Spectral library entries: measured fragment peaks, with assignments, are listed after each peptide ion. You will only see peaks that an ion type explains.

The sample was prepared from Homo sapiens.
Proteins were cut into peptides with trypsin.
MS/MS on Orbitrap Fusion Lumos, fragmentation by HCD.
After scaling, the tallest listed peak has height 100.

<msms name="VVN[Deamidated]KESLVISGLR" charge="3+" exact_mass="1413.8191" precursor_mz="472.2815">
<ms2>
  <peak MZ="158.09" abundance="4" ann="y(1)-NH3"/>
  <peak MZ="171.15" abundance="19" ann="a(2)"/>
  <peak MZ="173.13" abundance="3" ann="SL-CO internal"/>
  <peak MZ="175.12" abundance="15" ann="y(1)"/>
  <peak MZ="185.17" abundance="6" ann="LV-CO internal"/>
  <peak MZ="199.14" abundance="7" ann="b(2)"/>
  <peak MZ="201.12" abundance="4" ann="SL internal"/>
  <peak MZ="213.16" abundance="2" ann="LV internal"/>
  <peak MZ="240.13" abundance="3" ann="KE-H2O internal"/>
  <peak MZ="244.13" abundance="6" ann="N[Deamidated]K internal"/>
  <peak MZ="258.15" abundance="4" ann="KE internal"/>
  <peak MZ="271.18" abundance="3" ann="y(2)-NH3"/>
  <peak MZ="273.17" abundance="3" ann="y(5)²⁺"/>
  <peak MZ="288.20" abundance="3" ann="y(2)"/>
  <peak MZ="328.20" abundance="3" ann="y(3)-NH3"/>
  <peak MZ="345.23" abundance="20" ann="y(3)"/>
  <peak MZ="355.16" abundance="2" ann="N[Deamidated]KE-H2O internal"/>
  <peak MZ="373.17" abundance="4" ann="N[Deamidated]KE internal"/>
  <peak MZ="414.25" abundance="2" ann="y(4)-H2O"/>
  <peak MZ="415.23" abundance="7" ann="y(4)-NH3"/>
  <peak MZ="429.24" abundance="2" ann="ESLV internal"/>
  <peak MZ="432.26" abundance="100" ann="y(4)"/>
  <peak MZ="442.27" abundance="2" ann="b(4)"/>
  <peak MZ="458.26" abundance="2" ann="KESL internal"/>
  <peak MZ="460.21" abundance="2" ann="N[Deamidated]KES internal"/>
  <peak MZ="527.33" abundance="3" ann="y(5)-H2O"/>
  <peak MZ="545.34" abundance="88" ann="y(5)"/>
  <peak MZ="551.34" abundance="3" ann="y(10)²⁺"/>
  <peak MZ="553.30" abundance="4" ann="b(5)-H2O"/>
  <peak MZ="571.31" abundance="6" ann="b(5)"/>
  <peak MZ="608.85" abundance="3" ann="y(11)²⁺"/>
  <peak MZ="640.33" abundance="5" ann="b(6)-H2O"/>
  <peak MZ="644.42" abundance="22" ann="y(6)"/>
  <peak MZ="658.34" abundance="11" ann="b(6)"/>
  <peak MZ="743.43" abundance="6" ann="a(7)"/>
  <peak MZ="753.42" abundance="11" ann="b(7)-H2O"/>
  <peak MZ="771.43" abundance="28" ann="b(7)"/>
  <peak MZ="842.50" abundance="2" ann="a(8)"/>
  <peak MZ="844.53" abundance="11" ann="y(8)"/>
  <peak MZ="852.49" abundance="3" ann="b(8)-H2O"/>
  <peak MZ="870.50" abundance="13" ann="b(8)"/>
  <peak MZ="973.57" abundance="9" ann="y(9)"/>
</ms2>
</msms>
Estimated probability: 0.99

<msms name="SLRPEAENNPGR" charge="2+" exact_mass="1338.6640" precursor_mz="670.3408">
<ms2>
  <peak MZ="112.09" abundance="7" ann="imm R-NH3"/>
  <peak MZ="157.11" abundance="4" ann="y(1)-H2O"/>
  <peak MZ="158.09" abundance="6" ann="y(1)-NH3"/>
  <peak MZ="173.13" abundance="28" ann="a(2)"/>
  <peak MZ="175.12" abundance="26" ann="y(1)"/>
  <peak MZ="201.12" abundance="10" ann="b(2)"/>
  <peak MZ="227.10" abundance="4" ann="PE internal"/>
  <peak MZ="312.17" abundance="24" ann="y(3)-NH3"/>
  <peak MZ="329.19" abundance="11" ann="y(3)"/>
  <peak MZ="329.23" abundance="5" ann="a(3)"/>
  <peak MZ="340.20" abundance="5" ann="b(3)-NH3"/>
  <peak MZ="357.22" abundance="31" ann="b(3)"/>
  <peak MZ="426.21" abundance="4" ann="y(4)-NH3"/>
  <peak MZ="443.24" abundance="3" ann="y(4)"/>
  <peak MZ="492.23" abundance="17" ann="y(9)²⁺"/>
  <peak MZ="540.26" abundance="3" ann="y(5)-NH3"/>
  <peak MZ="557.28" abundance="12" ann="y(5)"/>
  <peak MZ="561.77" abundance="15" ann="y(10)-NH3²⁺"/>
  <peak MZ="570.29" abundance="4" ann="y(10)²⁺"/>
  <peak MZ="583.32" abundance="8" ann="b(5)"/>
  <peak MZ="661.34" abundance="7" ann="precursor-H2O²⁺"/>
  <peak MZ="661.83" abundance="14" ann="precursor-NH3²⁺"/>
  <peak MZ="686.33" abundance="4" ann="y(6)"/>
  <peak MZ="755.40" abundance="5" ann="a(7)"/>
  <peak MZ="757.36" abundance="13" ann="y(7)"/>
  <peak MZ="783.40" abundance="12" ann="b(7)"/>
  <peak MZ="886.41" abundance="6" ann="y(8)"/>
  <peak MZ="897.45" abundance="16" ann="b(8)"/>
  <peak MZ="966.44" abundance="6" ann="y(9)-NH3"/>
  <peak MZ="983.46" abundance="100" ann="y(9)"/>
  <peak MZ="994.46" abundance="5" ann="b(9)-NH3"/>
  <peak MZ="1011.49" abundance="31" ann="b(9)"/>
  <peak MZ="1122.53" abundance="5" ann="y(10)-NH3"/>
  <peak MZ="1137.57" abundance="3" ann="a(11)"/>
  <peak MZ="1165.56" abundance="11" ann="b(11)"/>
</ms2>
</msms>
Estimated probability: 0.99